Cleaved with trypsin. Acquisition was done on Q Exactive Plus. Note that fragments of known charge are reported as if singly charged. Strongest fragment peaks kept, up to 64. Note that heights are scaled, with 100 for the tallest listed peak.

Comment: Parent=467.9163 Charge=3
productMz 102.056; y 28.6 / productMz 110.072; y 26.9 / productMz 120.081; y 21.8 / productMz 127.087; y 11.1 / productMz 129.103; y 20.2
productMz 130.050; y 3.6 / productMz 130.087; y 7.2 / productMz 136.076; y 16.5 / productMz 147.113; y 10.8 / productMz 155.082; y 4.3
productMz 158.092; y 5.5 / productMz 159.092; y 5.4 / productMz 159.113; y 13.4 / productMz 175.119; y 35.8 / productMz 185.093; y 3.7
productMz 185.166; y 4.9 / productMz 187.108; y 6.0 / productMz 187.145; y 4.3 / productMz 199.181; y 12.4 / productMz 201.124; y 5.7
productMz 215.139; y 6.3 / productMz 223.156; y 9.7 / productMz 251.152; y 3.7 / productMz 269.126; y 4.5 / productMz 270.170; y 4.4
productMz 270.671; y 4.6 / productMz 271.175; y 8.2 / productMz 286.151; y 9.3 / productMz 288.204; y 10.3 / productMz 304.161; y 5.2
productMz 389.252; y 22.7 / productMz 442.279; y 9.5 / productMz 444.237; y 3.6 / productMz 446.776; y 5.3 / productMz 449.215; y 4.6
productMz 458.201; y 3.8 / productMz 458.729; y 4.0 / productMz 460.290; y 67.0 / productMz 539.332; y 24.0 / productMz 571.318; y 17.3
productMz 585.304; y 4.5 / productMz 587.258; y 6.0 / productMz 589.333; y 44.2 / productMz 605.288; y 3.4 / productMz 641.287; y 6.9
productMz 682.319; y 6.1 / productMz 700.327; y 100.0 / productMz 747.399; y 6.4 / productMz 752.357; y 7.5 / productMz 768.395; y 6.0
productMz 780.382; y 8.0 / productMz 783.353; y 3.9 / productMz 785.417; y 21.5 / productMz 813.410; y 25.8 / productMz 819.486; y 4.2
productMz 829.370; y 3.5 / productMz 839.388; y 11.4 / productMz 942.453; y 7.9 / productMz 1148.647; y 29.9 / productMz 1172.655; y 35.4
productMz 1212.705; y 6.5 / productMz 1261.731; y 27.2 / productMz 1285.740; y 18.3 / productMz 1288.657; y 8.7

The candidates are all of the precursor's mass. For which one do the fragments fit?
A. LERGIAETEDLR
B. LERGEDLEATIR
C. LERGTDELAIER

B: LERGEDLEATIR. Matching the b and y ions to the spectrum gives 3 for A, 10 for B and 3 for C.

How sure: near certain, 99%
Peak assignments: y1 at 175.119, y2 at 288.204, y3 at 389.252, y4 at 460.290, y5 at 589.333, y11 at 1288.657, b5 at 585.304, b6 at 700.327, b7 at 813.410, b8 at 942.453, y1-NH3 at 158.092, y2-NH3 at 271.175, y4-H2O at 442.279, y5-H2O at 571.318, b6-H2O at 682.319, a2 at 215.139, a7 at 785.417, ER internal at 286.151, RGED internal at 458.201, immonium E at 102.056